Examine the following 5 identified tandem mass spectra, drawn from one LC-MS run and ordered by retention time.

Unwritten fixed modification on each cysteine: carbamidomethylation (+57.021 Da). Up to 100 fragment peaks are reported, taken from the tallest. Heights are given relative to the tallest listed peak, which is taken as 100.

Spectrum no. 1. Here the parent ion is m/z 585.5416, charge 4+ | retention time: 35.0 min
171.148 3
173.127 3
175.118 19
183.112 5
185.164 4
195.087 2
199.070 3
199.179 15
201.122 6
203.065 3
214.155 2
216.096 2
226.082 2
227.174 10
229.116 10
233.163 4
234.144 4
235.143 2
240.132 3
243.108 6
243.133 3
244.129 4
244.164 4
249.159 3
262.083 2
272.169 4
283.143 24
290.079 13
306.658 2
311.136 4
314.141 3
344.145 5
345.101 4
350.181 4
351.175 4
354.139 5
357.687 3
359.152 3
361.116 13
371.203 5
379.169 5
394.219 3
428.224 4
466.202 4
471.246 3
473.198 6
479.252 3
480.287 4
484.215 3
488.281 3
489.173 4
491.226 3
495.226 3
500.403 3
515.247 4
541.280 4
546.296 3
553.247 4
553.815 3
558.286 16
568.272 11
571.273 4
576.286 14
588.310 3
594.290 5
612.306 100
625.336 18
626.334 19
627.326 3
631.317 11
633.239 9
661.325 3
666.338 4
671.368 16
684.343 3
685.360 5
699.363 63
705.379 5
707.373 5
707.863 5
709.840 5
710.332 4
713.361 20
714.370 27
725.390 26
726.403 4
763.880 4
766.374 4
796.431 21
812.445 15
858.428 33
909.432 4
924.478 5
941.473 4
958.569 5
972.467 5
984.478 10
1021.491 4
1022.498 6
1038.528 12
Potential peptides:
#1 KDDGGIIICEAQNQALPSGHSK selected as M+1 (90%)
Observed mass: 2338.137 Da (M+1 peak)
Fragment annotation: y2 at 234.14 | y3 at 371.20 | y4 at 428.22 | y5 at 515.25 | y6 at 612.31 | y6^2 at 306.66 | y7 at 725.39 | y8 at 796.43 | y9 at 924.48 | y10 at 1038.53 | b2 at 244.13 | b3 at 359.15 | b5 at 473.20 | b7 at 699.36 | b7^2 at 350.18 | b8 at 812.45 | b9 at 972.47 | b19^2 at 984.48 | y6-H2O at 594.29 | y7-H2O at 707.37 | y10-NH3 at 1021.49 | b6-H2O at 568.27 | a7 at 671.37 | internal DDGG at 345.10 | internal CEA at 361.12 | internal PSGH at 379.17 | internal PSGHS at 466.20 | internal CEAQ at 489.17 | y10-NH3+i at 1022.50

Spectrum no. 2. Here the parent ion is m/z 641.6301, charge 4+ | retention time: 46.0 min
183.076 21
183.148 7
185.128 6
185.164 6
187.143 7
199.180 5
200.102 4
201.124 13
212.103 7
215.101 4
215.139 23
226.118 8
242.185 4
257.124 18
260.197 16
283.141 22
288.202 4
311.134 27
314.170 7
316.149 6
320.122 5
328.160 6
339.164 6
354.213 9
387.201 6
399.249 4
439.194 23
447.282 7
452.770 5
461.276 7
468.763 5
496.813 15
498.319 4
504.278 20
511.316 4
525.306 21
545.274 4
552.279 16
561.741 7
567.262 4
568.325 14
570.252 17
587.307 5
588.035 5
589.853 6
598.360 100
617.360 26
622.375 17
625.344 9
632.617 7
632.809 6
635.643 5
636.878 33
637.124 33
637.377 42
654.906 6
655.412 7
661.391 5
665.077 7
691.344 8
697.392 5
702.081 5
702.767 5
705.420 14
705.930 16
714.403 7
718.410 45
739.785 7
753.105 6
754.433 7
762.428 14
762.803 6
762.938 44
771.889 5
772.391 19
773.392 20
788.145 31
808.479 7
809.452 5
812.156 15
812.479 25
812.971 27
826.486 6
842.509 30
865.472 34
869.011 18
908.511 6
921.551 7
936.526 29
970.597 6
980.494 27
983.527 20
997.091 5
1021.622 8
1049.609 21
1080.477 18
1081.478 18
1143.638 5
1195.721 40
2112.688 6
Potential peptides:
#1 EAGAQLKKLVDTLPQKPRESIIK selected as M+1 (90%)
Observed mass: 2562.491 Da (M+1 peak)
Fragment annotation: y2 at 260.20 | y3^2 at 187.14 | y7 at 842.51 | y8 at 970.60 | y10 at 1195.72 | y10^2 at 598.36 | y10^3 at 399.25 | y11^2 at 654.91 | y12^2 at 705.42 | y13^2 at 762.94 | y14^2 at 812.48 | y15^2 at 869.01 | y16^3 at 622.38 | y17^3 at 665.08 | y18^3 at 702.77 | y21^3 at 788.15 | b8 at 826.49 | y2-H2O at 242.19 | y10-NH3^2 at 589.85 | y13-NH3^2 at 754.43 | b2-H2O at 183.08 | b4-H2O at 311.13 | b5-H2O at 439.19 | b6-H2O at 552.28 | b8-H2O at 808.48 | b8-NH3 at 809.45 | b9-H2O at 921.55 | b9-H2O^2 at 461.28 | b10-NH3 at 1021.62 | b11-H2O^2 at 568.33 | b21-NH3^2 at 1143.64 | precursor-H2O^4 at 636.88 | precursor-NH3^4 at 637.12 | internal AQ at 200.10 | internal SI at 201.12 | internal VD at 215.10 | internal TL at 215.14 | internal PQ at 226.12 | internal GAQ at 257.12 | internal VDT at 316.15 | internal AGAQ at 328.16 | internal PQK at 354.21 | precursor-NH3^4+i at 637.38 | y11^2+i at 655.41

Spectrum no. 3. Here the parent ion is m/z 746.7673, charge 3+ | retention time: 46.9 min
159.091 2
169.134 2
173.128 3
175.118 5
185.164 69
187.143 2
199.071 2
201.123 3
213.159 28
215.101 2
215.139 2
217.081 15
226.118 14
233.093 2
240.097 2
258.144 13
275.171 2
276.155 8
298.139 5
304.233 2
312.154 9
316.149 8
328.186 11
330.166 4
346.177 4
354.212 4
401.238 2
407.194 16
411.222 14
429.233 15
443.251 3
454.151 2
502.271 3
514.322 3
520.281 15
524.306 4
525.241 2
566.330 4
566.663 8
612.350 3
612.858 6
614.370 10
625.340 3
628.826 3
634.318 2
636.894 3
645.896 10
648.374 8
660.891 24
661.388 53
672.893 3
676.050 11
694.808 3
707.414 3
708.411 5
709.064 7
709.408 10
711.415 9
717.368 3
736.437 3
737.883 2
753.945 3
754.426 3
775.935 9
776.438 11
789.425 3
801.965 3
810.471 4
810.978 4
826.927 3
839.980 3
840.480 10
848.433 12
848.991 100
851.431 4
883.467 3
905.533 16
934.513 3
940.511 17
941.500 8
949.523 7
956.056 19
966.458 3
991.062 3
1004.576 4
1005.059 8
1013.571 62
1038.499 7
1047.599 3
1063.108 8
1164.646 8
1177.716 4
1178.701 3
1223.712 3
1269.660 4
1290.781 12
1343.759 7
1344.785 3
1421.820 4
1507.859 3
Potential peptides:
#1 LVDTLPQKPRESIIKLMEK (99%)
Observed mass: 2237.280 Da
Fragment annotation: y2 at 276.16 | y3 at 407.19 | y4 at 520.28 | y5 at 648.37 | y11 at 1343.76 | y12^2 at 736.44 | y14^2 at 848.99 | y15^2 at 905.53 | y16^2 at 956.06 | y17^2 at 1013.57 | y17^3 at 676.05 | y18^2 at 1063.11 | b2 at 213.16 | b3 at 328.19 | b4 at 429.23 | y2-H2O at 258.14 | y4-H2O at 502.27 | y14-H2O^2 at 839.98 | y14-NH3^2 at 840.48 | y17-NH3^2 at 1005.06 | b4-H2O at 411.22 | b5-H2O at 524.31 | b10-NH3^2 at 566.33 | a2 at 185.16 | a4 at 401.24 | internal SI-CO at 173.13 | internal TL-CO at 187.14 | internal DT-H2O at 199.07 | internal SI at 201.12 | internal VD at 215.10 | internal TL at 215.14 | internal DT at 217.08 | internal PQ at 226.12 | internal VDT-H2O at 298.14 | internal DTL-H2O at 312.15 | internal VDT at 316.15 | internal DTL at 330.17 | internal PQK at 354.21 | internal ESII at 443.25

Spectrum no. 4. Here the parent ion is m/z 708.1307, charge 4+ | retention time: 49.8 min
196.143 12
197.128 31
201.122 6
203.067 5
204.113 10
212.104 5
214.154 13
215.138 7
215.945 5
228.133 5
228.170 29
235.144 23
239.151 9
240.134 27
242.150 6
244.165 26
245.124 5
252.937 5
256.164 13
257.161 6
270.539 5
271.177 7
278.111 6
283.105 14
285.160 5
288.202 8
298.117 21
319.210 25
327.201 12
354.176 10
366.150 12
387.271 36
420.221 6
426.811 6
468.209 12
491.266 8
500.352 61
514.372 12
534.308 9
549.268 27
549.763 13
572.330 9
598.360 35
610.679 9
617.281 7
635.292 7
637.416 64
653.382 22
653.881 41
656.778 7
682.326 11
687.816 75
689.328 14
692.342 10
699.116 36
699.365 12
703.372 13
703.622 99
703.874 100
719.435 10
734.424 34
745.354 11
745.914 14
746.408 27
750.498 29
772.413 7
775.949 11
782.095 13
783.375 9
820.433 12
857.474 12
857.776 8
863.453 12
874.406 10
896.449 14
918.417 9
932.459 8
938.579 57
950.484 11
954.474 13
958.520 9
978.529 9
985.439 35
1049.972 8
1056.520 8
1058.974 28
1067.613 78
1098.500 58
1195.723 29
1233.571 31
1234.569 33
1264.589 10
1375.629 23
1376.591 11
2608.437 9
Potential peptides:
#1 QLEDGRTLSDYNIQKESTLHLVLR selected as M+1 (90%)
Observed mass: 2828.494 Da (M+1 peak)
Fragment annotation: y2 at 288.20 | y3 at 387.27 | y4 at 500.35 | y5 at 637.42 | y5^2 at 319.21 | y6 at 750.50 | y8 at 938.58 | y9 at 1067.61 | y9^2 at 534.31 | y10 at 1195.72 | y10^2 at 598.36 | y13^2 at 775.95 | y14^2 at 857.47 | y16^2 at 958.52 | b2 at 242.15 | y2-NH3 at 271.18 | y11-H2O^2 at 653.38 | y11-NH3^2 at 653.88 | b4-H2O at 468.21 | b6-NH3 at 682.33 | b7-NH3 at 783.38 | b8-NH3 at 896.45 | b10-NH3 at 1098.50 | b10-H2O^2 at 549.27 | b10-NH3^2 at 549.76 | b12-NH3 at 1375.63 | b12-H2O^2 at 687.82 | a2 at 214.15 | precursor-H2O^4 at 703.37 | precursor-NH3^4 at 703.62 | internal TL-H2O at 197.13 | internal LS at 201.12 | internal SD at 203.07 | internal TL at 215.14 | internal NI at 228.13 | internal QK at 257.16 | internal YN at 278.11 | precursor-NH3^4+i at 703.87

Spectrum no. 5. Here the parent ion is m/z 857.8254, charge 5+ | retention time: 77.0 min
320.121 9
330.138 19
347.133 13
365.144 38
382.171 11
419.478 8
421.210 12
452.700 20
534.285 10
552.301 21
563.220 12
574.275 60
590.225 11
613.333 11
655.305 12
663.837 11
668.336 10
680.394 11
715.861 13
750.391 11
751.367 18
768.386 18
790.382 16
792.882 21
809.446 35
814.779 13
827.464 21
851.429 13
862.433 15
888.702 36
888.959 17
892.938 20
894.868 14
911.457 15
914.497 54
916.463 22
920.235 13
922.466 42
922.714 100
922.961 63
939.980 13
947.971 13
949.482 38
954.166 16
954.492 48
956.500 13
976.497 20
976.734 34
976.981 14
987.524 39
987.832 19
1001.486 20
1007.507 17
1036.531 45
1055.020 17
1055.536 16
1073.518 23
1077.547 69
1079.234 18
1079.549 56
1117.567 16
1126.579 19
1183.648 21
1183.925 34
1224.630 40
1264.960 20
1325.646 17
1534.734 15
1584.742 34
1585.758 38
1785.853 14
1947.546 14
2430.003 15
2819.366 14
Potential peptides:
#1 YNSQNQSNNQFVLYRITEATKTVGSDTFYSFKYEIK selected as M+1 (90%)
Observed mass: 4284.091 Da (M+1 peak)
Fragment annotation: y4 at 552.30 | y5 at 680.39 | y6 at 827.46 | y7 at 914.50 | y8 at 1077.55 | y9 at 1224.63 | y13 at 1584.74 | y13^2 at 792.88 | y15^2 at 892.94 | y17^2 at 1007.51 | y23^3 at 916.46 | y24^3 at 954.17 | y30^3 at 1183.93 | b3 at 365.14 | y4-H2O at 534.29 | y6-H2O at 809.45 | y16-H2O^2 at 947.97 | b3-H2O at 347.13 | b5-NH3 at 590.23 | internal NSQ at 330.14 | internal KYE at 421.21 | y13+i at 1585.76

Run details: Organism: Homo sapiens. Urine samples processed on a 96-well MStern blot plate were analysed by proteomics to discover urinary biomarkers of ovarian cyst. Experimental condition: material: urine; method: MStern blot, Q Exactive, 75 min gradient, DDA. The proteins were cleaved with trypsin. Fragmentation was done with HCD.